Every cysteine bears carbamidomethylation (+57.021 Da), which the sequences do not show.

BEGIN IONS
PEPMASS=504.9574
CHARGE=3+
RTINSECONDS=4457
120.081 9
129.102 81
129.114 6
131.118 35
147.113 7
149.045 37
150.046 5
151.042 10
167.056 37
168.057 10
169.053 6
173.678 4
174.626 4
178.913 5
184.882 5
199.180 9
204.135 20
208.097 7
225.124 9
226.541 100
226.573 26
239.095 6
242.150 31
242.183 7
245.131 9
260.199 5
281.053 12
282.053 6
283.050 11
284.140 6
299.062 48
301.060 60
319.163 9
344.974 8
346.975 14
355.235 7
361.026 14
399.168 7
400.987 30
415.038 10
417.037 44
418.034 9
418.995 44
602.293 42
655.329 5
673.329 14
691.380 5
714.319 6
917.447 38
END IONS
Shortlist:
#1 LQLLKPFAPWDGK (confident)
Mods: none; Elemental formula: C74H113N17O17; Theoretical neutral mass: 1511.8500 Da; Matched intensity: 30%; Cleavages seen: 8 of 12; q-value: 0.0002; Residues the ladder does not order: L1-Q2, L4-K5, P6-F7, P9-W10
Annotation:
mz,ion
147.113,y(1)
204.135,y(2)
319.163,y(3)
602.293,y(5)
673.329,y(6)
917.447,y(8)
242.150,b(2)
355.235,b(3)
129.102,y(1)-H2O
655.329,y(6)-H2O
691.380,y(12)-H2O++
225.124,b(2)-NH3
399.168,int. PWD
120.081,F immonium

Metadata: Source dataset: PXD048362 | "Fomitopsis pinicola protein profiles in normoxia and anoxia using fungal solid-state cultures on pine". Organism of origin: Fomitopsis pinicola. For digestion, trypsin was used. Recorded on Orbitrap Exploris 480.